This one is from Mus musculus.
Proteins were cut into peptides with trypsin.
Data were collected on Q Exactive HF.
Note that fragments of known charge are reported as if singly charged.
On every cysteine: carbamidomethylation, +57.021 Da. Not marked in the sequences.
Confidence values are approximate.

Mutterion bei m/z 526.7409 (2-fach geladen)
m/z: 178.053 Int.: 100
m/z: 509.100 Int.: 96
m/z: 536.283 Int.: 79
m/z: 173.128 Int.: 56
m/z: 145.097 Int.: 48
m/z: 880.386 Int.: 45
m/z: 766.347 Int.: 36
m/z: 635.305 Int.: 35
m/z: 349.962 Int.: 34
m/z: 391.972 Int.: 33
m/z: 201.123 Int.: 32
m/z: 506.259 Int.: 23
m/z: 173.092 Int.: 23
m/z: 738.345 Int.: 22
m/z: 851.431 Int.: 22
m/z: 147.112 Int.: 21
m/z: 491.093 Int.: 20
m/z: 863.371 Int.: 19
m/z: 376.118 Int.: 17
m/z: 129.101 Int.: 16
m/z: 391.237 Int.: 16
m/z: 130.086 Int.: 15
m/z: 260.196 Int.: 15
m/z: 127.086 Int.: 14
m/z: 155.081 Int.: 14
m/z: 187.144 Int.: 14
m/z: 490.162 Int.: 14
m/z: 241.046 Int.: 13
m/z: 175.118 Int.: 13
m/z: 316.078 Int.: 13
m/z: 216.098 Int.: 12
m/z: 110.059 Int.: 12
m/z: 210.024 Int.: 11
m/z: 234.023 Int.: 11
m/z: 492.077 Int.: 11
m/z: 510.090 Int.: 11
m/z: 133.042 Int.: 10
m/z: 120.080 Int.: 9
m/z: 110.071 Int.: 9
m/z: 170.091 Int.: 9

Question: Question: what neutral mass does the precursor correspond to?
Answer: Mass (neutral) 1051.467 Da, computed as (m/z − 1.00728) × 2.

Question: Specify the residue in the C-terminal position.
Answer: It is lysine (K).

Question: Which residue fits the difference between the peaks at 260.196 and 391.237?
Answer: The gap amounts to 131.041; the matching residue is methionine (M) at residue mass 131.040.

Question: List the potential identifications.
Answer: ATNMEDMLK
Confidence: almost certain, 99%

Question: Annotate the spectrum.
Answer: 129.10 = y1-H2O, 130.09 = y1-NH3, 145.10 = a2, 147.11 = y1, 155.08 = b2-H2O, 173.09 = b2, 260.20 = y2, 376.12 = internal-MED, 391.24 = y3, 490.16 = internal-NMED, 506.26 = y4, 635.31 = y5, 766.35 = y6, 863.37 = y7-NH3, 880.39 = y7